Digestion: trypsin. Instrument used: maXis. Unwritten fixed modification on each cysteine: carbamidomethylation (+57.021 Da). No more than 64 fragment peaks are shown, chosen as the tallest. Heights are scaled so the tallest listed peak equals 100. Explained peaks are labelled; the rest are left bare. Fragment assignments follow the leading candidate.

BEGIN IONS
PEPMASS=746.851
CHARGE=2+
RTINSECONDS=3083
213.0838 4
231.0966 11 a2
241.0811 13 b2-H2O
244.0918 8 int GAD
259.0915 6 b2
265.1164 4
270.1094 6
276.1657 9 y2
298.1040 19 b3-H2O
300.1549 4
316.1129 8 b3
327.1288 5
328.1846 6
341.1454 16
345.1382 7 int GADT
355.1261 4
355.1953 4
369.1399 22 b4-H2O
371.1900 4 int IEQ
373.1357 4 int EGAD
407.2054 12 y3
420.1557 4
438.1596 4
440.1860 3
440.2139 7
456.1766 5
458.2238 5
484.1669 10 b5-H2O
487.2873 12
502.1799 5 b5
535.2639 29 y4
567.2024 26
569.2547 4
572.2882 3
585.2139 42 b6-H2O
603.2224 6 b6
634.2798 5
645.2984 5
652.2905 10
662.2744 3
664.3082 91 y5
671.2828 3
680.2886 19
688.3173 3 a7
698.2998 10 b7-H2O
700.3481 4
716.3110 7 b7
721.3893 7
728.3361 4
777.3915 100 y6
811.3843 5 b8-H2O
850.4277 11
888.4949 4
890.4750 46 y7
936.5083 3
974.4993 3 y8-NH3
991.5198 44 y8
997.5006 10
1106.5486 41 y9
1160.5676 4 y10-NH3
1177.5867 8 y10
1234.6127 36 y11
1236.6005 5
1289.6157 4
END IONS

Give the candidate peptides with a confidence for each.
EEGADTLIEQMTR - 99%